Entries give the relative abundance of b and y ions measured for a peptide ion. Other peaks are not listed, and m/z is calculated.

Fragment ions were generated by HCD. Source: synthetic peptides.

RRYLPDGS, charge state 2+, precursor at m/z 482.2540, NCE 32
[401.222]=100 (b6++)
[375.151]=16 (y4+)
[589.357]=5 (b4+)
[106.050]=4 (y1+)
[163.071]=4 (y2+)
[295.182]=4 (b4++)
[343.708]=4 (b5++)
[429.733]=4 (b7++)
[476.273]=3 (b3+)
[488.235]=3 (y5+)

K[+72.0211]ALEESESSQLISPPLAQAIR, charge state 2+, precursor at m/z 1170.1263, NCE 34
[865.525]=100 (y8+)
[952.557]=99 (y9+)
[1065.641]=41 (y10+)
[385.245]=28 (b3+)
[175.119]=28 (y1+)
[1178.726]=26 (y11+)
[272.160]=24 (b2+)
[1480.848]=18 (y14+)
[1696.923]=13 (y16+)
[1393.816]=12 (y13+)
[1306.784]=10 (y12+)
[768.473]=8 (y7+)
[359.240]=7 (y3+)
[487.299]=6 (y4+)
[643.330]=6 (b5+)
[288.203]=5 (y2+)
[1161.527]=5 (b10+)
[514.287]=5 (b4+)
[558.336]=4 (y5+)

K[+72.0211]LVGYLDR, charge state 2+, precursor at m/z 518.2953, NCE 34
[722.383]=100 (y6+)
[623.315]=48 (y5+)
[835.467]=25 (y7+)
[175.119]=23 (y1+)
[314.207]=17 (b2+)
[413.276]=8 (b3+)
[566.293]=6 (y4+)
[403.230]=4 (y3+)
[290.146]=2 (y2+)

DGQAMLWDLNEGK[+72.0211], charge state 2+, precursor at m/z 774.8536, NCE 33
[933.431]=100 (y7+)
[301.114]=88 (b3+)
[1046.515]=75 (y8+)
[372.151]=70 (b4+)
[747.352]=65 (y6+)
[519.241]=48 (y4+)
[632.325]=48 (y5+)
[173.056]=48 (b2+)
[1177.556]=46 (y9+)
[1248.593]=37 (y10+)
[405.198]=25 (y3+)
[503.192]=10 (b5+)
[467.219]=6 (y7++)
[1376.651]=5 (y11+)
[616.276]=5 (b6+)

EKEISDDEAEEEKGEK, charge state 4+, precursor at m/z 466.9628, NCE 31
[460.222]=100 (y8++)
[147.113]=51 (y1+)
[582.257]=45 (y10++)
[639.770]=32 (y11++)
[524.743]=29 (y9++)
[333.177]=27 (y3+)
[461.272]=26 (y4+)
[719.357]=26 (y6+)
[848.400]=24 (y7+)
[424.703]=20 (y7++)
[590.314]=20 (y5+)
[258.145]=19 (b2+)
[919.437]=16 (y8+)
[387.187]=13 (b3+)
[683.286]=9 (y12++)
[500.271]=7 (b4+)
[573.743]=6 (b10++)
[702.330]=6 (b6+)
[360.182]=4 (y6++)
[817.357]=4 (b7+)
[295.661]=3 (y5++)

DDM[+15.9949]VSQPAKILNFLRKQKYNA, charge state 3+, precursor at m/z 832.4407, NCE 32
[378.097]=100 (b3+)
[902.533]=56 (y15++)
[1010.079]=26 (y17++)
[231.061]=15 (b2+)
[477.165]=13 (b4+)
[495.256]=10 (y4+)
[367.161]=9 (y3+)
[966.562]=9 (y16++)
[204.098]=7 (y2+)
[564.197]=7 (b5+)
[1059.613]=7 (y18++)
[1281.706]=7 (y10+)
[751.410]=6 (y6+)
[818.488]=6 (y13++)
[1020.595]=4 (y8+)
[1167.663]=4 (y9+)
[1394.790]=4 (y11+)
[697.899]=3 (y11++)
[854.007]=3 (y14++)
[623.315]=2 (y5+)

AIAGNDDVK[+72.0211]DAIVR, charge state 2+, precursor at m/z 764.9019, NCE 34
[773.452]=100 (y6+)
[1344.675]=84 (y12+)
[1273.638]=79 (y11+)
[185.128]=66 (b2+)
[987.547]=57 (y8+)
[1102.574]=54 (y9+)
[872.520]=54 (y7+)
[573.336]=51 (y5+)
[458.309]=48 (y4+)
[175.119]=45 (y1+)
[1216.617]=27 (y10+)
[274.187]=24 (y2+)
[387.271]=15 (y3+)
[256.166]=8 (b3+)
[313.187]=4 (b4+)
[672.841]=3 (y12++)
[1071.495]=3 (b10+)
[436.764]=2 (y7++)

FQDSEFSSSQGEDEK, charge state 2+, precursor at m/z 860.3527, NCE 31
[966.401]=100 (y9+)
[1113.469]=93 (y10+)
[1444.550]=90 (b13+)
[276.134]=82 (b2+)
[879.369]=49 (y8+)
[391.161]=44 (b3+)
[577.246]=41 (y5+)
[1329.523]=37 (b12+)
[792.337]=35 (y7+)
[1242.512]=33 (y11+)
[607.236]=18 (b5+)
[478.193]=12 (b4+)
[705.305]=11 (y6+)
[520.225]=8 (y4+)
[147.113]=7 (y1+)
[754.304]=4 (b6+)
[841.336]=3 (b7+)
[786.818]=2 (y14++)

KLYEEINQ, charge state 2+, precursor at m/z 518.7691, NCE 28
[147.076]=100 (y1+)
[776.419]=99 (b6+)
[663.335]=97 (b5+)
[261.119]=79 (y2+)
[890.462]=62 (b7+)
[405.250]=25 (b3+)
[534.292]=24 (b4+)
[242.186]=13 (b2+)
[374.203]=6 (y3+)

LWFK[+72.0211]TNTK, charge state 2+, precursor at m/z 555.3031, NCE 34
[810.436]=100 (y6+)
[663.367]=33 (y5+)
[463.251]=33 (y4+)
[300.171]=26 (b2+)
[996.515]=16 (y7+)
[362.203]=11 (y3+)
[147.113]=7 (y1+)
[248.160]=5 (y2+)
[482.250]=4 (b7++)
[498.761]=3 (y7++)
[405.721]=3 (y6++)
[647.355]=2 (b4+)
[374.705]=2 (b5++)

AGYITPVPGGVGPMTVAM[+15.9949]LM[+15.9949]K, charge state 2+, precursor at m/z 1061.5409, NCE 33
[292.129]=100 (b3+)
[1420.700]=78 (y14+)
[710.853]=65 (y14++)
[1110.536]=33 (y10+)
[506.261]=32 (b5+)
[1616.821]=25 (y16+)
[1053.514]=23 (y9+)
[405.213]=21 (b4+)
[625.305]=20 (y5+)
[702.382]=16 (b7+)
[294.148]=15 (y2+)
[1323.647]=13 (y13+)
[603.314]=12 (b6+)
[825.421]=11 (y7+)
[554.268]=11 (y4+)
[1717.869]=9 (y17+)
[407.232]=8 (y3+)
[147.113]=8 (y1+)
[1266.625]=7 (y12+)
[724.373]=7 (y6+)
[859.438]=4 (y17++)
[760.388]=3 (y15++)
[1209.604]=3 (y11+)
[662.327]=3 (y13++)
[129.066]=2 (b2+)

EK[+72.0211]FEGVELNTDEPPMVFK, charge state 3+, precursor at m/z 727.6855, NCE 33
[718.396]=100 (y6+)
[330.166]=39 (b2+)
[621.343]=32 (y5+)
[294.181]=29 (y2+)
[847.438]=27 (y7+)
[962.465]=23 (y8+)
[147.113]=21 (y1+)
[891.409]=19 (b7+)
[1063.513]=19 (y9+)
[762.367]=17 (b6+)
[197.128]=17 (y3++)
[663.298]=15 (b5+)
[1177.556]=12 (y10+)
[477.234]=12 (b3+)
[393.250]=11 (y3+)
[359.701]=10 (y6++)
[606.277]=8 (b4+)
[311.175]=7 (y5++)

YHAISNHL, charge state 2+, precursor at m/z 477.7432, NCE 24
[654.357]=100 (y6+)
[301.130]=86 (b2+)
[396.212]=54 (y7++)
[412.196]=30 (b7++)
[372.167]=20 (b3+)
[583.320]=19 (y5+)
[470.236]=11 (y4+)
[686.326]=8 (b6+)
[269.161]=7 (y2+)
[485.251]=6 (b4+)
[383.204]=2 (y3+)
[791.416]=2 (y7+)
[823.385]=2 (b7+)